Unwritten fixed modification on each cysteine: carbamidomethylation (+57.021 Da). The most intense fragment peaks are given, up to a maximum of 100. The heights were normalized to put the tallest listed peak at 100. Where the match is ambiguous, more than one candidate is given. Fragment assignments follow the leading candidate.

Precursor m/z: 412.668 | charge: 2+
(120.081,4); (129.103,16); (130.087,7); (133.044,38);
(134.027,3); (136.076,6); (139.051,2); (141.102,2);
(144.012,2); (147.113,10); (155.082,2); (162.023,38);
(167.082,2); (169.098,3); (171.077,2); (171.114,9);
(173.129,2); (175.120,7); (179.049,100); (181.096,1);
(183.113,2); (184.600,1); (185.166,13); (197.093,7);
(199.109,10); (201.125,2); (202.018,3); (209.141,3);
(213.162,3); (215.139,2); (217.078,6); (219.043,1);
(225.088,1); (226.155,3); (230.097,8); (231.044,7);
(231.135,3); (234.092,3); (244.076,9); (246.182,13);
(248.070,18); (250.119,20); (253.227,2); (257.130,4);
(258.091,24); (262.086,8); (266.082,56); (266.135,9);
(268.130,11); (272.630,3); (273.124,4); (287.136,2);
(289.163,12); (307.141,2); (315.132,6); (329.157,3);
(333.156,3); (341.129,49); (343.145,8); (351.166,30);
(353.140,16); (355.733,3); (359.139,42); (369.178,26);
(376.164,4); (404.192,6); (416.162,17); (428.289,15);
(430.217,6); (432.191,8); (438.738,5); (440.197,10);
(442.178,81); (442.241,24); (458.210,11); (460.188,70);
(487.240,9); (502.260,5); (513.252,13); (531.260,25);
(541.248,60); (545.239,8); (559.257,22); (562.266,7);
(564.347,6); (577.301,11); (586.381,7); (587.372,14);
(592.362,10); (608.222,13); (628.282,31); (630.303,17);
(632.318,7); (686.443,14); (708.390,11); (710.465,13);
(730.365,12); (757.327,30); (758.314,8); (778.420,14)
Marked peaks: y1+ 179.049, y2+ 266.082, b2+ 199.109, b3+ 359.139, b4+ 460.188, b5+ 559.257, y2-H2O+ 248.070, y5-H2O+ 608.222, b2-H2O+ 181.096, b3-H2O+ 341.129, b4-H2O+ 442.178, b5-H2O+ 541.248, b6-H2O+ 628.282, a2+ 171.114, a4+ 432.191, a5+ 531.260, internal TV-CO 173.129, internal TV-H2O 183.113, internal TV 201.125, internal PC-CO 230.097, internal CT-CO 234.092, internal CT-H2O 244.076, internal PC 258.091, internal CT 262.086, internal PCTV 458.210, internal PCTVS 545.239, imm. C(cam) 133.044
What it could be:
* TPCTVSC (high, 90%)
Modified residues: only the fixed ones
Formula: C31H53N9O13S2
Share of listed intensity explained: 53%
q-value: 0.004
Source protein: Fibrinogen beta chain (FGB, P02675)
Species: Homo sapiens
Cleavage: one end was not made by the enzyme
Order taken from the database: T1-P2

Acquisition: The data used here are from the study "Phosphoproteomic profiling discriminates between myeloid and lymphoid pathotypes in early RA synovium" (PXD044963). The sample is from Homo sapiens. Sample conditions: material: synovial tissue biopsy; clinical group: rheumatoid arthritis, lymphoid pathotype; treatment: none (treatment-naive); extract: total proteome. The enzyme used for digestion was trypsin. Instrument used: Q Exactive.